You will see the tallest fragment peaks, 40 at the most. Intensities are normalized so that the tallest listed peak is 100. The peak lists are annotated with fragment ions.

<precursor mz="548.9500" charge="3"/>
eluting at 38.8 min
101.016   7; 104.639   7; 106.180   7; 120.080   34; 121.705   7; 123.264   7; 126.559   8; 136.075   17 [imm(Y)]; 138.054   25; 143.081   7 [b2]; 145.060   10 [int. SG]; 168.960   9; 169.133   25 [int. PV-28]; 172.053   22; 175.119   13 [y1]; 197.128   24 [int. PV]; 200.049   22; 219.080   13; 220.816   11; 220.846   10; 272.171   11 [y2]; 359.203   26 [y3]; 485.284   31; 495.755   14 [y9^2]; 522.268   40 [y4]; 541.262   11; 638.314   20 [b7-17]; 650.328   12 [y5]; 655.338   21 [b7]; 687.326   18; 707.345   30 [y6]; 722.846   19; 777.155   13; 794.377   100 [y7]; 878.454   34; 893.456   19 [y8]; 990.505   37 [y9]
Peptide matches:
  AAVEGNLPVSGQYSPR - very strong, 99%
Modifications: none
Error: +0.9 ppm
Protein match: 6-phosphogluconate dehydrogenase, decarboxylating 1, chloroplastic (PGD1, Q9SH69)
Residues whose order the peaks leave open: V3-L7

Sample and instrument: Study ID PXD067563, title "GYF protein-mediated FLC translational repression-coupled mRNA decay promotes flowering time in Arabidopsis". Sampled organism(s): Arabidopsis thaliana. Sample details: material: seedlings; time: 1 week old; genotype: wild type; treatment: GFP-Trap pull-down; extract: GFP-Trap immunoprecipitate, on-bead digest. Digestion protease: trypsin. The mass spectrometer used was Orbitrap Eclipse, with HCD as the fragmentation method.